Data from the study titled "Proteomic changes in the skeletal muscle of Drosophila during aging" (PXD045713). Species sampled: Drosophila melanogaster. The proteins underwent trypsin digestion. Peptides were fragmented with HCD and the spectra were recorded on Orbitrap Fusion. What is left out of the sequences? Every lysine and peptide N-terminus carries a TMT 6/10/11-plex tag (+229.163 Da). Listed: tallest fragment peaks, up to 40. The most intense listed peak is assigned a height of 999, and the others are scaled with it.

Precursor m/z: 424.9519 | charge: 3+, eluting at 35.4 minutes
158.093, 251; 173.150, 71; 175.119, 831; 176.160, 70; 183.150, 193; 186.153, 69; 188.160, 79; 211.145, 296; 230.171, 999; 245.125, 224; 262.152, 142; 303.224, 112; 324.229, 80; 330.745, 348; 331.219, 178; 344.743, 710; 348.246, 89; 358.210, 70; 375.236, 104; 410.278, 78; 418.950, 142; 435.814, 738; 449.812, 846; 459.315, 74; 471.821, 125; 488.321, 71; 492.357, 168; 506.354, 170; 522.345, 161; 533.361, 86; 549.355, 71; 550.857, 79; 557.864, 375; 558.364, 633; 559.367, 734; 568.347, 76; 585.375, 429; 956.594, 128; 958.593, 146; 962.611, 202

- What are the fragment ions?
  {"175.119": "y1", "262.152": "y2", "375.236": "y3", "488.321": "y4", "585.375": "y5", "471.821": "y6^2", "331.219": "b1", "344.743": "b2^2", "449.812": "b4^2", "506.354": "b5^2", "158.093": "y1-NH3", "245.125": "y2-NH3", "358.210": "y3-NH3", "568.347": "y5-NH3", "303.224": "a1", "418.950": "p-H2O^3", "183.150": "int. PL-CO", "211.145": "int. PL", "324.229": "int. PLI", "230.171": "whole tag"}

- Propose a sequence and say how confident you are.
  TKPLISR
Est. probability: 99%

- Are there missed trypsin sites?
  No site was missed.

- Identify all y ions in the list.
  y1, y2, y3, y4, y5 and y6.